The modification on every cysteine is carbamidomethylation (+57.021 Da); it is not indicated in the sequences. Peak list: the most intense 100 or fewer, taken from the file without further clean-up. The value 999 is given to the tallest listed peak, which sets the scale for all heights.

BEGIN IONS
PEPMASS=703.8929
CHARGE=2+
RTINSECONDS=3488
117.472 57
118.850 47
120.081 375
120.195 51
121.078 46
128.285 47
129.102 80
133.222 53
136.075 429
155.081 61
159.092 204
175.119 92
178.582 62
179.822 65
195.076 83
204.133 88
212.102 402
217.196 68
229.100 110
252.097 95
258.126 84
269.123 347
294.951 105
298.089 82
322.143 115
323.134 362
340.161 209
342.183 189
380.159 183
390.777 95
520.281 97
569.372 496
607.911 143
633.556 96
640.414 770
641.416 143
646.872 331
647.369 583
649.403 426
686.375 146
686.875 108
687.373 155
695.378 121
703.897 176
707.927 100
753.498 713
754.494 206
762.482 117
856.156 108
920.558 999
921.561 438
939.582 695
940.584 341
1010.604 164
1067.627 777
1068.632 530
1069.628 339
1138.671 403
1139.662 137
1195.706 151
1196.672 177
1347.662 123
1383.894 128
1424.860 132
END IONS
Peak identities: 120.081 immonium F | 155.081 int PG | 175.119 y1 | 195.076 b2-NH3 | 212.102 b2 | 252.097 b3-NH3 | 269.123 b3 | 323.134 b4-NH3 | 340.161 b4 | 646.872 y12²⁺ | 649.403 y5 | 695.378 parent-NH3²⁺ | 703.897 parent²⁺ | 762.482 y6 | 920.558 y8 | 921.561 y8 iso1 | 1067.627 y9 | 1068.632 y9 iso1 | 1069.628 y9 iso2 | 1138.671 y10
Putative peptide: NPGAFGTILTFLR 99%
Modified residues: none | Molecular formula: C66H103N17O17 | Precursor mass error: -0.4 ppm | Share of listed intensity explained: 45% | Protein: Voltage-gated potassium channel regulatory subunit KCNG1 (KCNG1, Q9UIX4) | Neutral mass: 1405.771 Da | Order not shown by the fragments: G6-T7, L9-L12

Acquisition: Sampled organism(s): Homo sapiens. Peptides were produced with trypsin as the protease. Fragmentation method: HCD.